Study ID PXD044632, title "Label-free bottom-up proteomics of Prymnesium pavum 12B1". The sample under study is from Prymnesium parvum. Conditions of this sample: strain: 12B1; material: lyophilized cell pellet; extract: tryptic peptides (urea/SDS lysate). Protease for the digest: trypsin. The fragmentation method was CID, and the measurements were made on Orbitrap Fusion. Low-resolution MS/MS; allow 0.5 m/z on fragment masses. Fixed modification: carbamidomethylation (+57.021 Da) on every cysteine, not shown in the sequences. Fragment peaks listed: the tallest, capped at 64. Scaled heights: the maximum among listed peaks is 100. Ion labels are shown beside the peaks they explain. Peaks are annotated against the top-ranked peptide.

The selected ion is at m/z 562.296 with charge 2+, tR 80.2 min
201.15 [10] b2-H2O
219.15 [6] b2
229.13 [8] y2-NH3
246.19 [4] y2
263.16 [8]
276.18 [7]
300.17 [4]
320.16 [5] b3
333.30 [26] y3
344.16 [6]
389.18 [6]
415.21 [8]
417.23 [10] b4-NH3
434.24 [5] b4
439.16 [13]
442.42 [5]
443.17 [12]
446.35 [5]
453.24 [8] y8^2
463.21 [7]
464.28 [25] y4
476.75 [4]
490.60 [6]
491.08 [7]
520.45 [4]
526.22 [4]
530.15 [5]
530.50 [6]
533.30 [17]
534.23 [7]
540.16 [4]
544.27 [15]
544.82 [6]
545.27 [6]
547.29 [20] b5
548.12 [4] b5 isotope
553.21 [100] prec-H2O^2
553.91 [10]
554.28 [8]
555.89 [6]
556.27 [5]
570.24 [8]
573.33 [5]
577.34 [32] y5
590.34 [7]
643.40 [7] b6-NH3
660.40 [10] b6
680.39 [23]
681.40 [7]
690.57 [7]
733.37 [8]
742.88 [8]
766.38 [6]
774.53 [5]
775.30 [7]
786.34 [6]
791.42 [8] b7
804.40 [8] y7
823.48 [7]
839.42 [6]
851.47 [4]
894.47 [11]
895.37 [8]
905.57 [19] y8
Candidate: FATNLLMSAR 99%
Mods: none
Calculated mass: 1122.5856 Da
Matched intensity: 48%
Backbone bonds with an ion: 7 of 9
Source protein: Alpha-mannosidase (AB1Y20_000024, A0AB34K7S9)
Species: Prymnesium parvum
Residues the ladder does not order: F1-A2, A9-R10